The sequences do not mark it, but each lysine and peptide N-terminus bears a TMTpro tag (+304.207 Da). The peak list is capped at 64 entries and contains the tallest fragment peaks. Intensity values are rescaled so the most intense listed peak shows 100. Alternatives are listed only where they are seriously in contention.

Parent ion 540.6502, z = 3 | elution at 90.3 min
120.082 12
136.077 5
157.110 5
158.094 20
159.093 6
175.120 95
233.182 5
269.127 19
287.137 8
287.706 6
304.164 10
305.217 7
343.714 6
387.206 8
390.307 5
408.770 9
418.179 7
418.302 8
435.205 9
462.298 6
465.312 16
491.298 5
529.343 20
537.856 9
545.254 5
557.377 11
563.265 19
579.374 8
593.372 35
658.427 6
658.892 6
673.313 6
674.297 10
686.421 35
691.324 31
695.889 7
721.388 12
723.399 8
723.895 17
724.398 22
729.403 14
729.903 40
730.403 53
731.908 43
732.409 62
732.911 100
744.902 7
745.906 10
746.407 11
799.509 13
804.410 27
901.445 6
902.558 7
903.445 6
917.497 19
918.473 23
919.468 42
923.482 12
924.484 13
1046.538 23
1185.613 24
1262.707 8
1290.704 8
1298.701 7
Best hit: IRELLQQMER (99%)
Mods: only the fixed ones
Elemental formula: C63[13C]7H123N19[15N]2O20S
Theoretical neutral mass: 1618.9150 Da
Precursor error: +8.5 ppm
Matched intensity: 44%
Cleavages seen: 9 of 9
Species: Mus musculus
Observed mass: 1618.929 Da
Stretches of unproven order: none
Fragment assignments: 175.120 is y1 | 593.372 is b7^2 | 686.421 is b3-NH3 | 691.324 is y5 | 804.410 is y6 | 1185.613 is y9-NH3 | 1046.538 is y8 | 529.343 is b6^2 | 158.094 is y1-NH3 | 563.265 is y4 | 917.497 is y7 | 465.312 is b5^2 | 799.509 is b4-NH3 | 557.377 is b2-NH3 | 674.297 is y5-NH3 | 304.164 is y2 | 435.205 is y3 | 408.770 is b4^2 | 287.137 is y2-NH3 | 418.302 is b1 | 305.217 is tag ion | 418.179 is y3-NH3 | 673.313 is y5-H2O | 343.714 is b3-NH3^2 | 287.706 is b2^2 | 658.892 is b8^2 | 390.307 is a1 | 545.254 is y4-H2O | 157.110 is y1-H2O

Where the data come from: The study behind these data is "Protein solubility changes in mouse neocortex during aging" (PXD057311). The sample was taken from Mus musculus. Sample details: run type: fraction series; material: neocortex; fraction: basic pH fraction 20. enzyme=trypsin. Measured on Orbitrap Exploris 480 (HCD).